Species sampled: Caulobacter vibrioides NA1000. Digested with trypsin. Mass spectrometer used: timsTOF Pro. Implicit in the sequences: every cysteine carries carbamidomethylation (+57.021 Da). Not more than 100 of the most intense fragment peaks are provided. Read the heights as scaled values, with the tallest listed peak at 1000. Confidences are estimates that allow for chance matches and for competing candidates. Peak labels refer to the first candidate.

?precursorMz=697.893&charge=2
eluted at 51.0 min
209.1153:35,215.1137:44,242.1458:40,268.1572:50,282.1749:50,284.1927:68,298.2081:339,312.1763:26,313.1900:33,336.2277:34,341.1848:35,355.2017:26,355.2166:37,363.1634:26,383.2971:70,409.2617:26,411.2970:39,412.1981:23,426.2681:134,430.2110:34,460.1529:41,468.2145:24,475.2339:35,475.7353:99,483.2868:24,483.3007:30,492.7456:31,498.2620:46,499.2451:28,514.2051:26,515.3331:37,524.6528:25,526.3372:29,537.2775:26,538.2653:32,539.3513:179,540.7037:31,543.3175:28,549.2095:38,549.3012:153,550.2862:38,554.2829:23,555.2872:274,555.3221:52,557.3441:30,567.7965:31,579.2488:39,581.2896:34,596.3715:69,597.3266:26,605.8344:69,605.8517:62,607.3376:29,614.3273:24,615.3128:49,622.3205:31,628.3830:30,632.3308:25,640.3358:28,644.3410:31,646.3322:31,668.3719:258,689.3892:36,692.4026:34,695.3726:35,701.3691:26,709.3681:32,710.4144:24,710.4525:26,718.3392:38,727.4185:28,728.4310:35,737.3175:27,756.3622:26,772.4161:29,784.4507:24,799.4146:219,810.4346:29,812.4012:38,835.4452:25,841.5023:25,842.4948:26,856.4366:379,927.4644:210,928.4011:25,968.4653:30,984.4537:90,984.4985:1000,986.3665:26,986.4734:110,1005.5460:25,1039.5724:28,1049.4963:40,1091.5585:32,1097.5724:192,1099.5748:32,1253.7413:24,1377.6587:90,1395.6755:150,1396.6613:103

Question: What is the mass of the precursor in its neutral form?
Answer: In daltons, 1393.771, from (m/z − 1.00728) × 2.

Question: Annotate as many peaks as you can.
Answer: [(984.4985, "y11"), (856.4366, "y9"), (298.2081, "b3"), (555.2872, "y6"), (668.3719, "y7"), (799.4146, "y8"), (927.4644, "y10"), (1097.5724, "y12"), (539.3513, "b6"), (549.3012, "y12(2+)"), (596.3715, "b7"), (605.8344, "y13(2+)"), (498.2620, "y5"), (411.2970, "b4"), (689.3892, "prec-NH3(2+)"), (492.7456, "y11(2+)"), (727.4185, "b8"), (537.2775, "y6-H2O")]

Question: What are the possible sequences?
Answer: IALIGAGMIGGTLAH [99%]

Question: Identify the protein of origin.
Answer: Malate dehydrogenase (mdh, B8GVT2), residues 6 to 20.

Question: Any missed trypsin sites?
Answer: None.

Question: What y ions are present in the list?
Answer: y5, y6, y7, y8, y9, y10, y11, y12 and y13.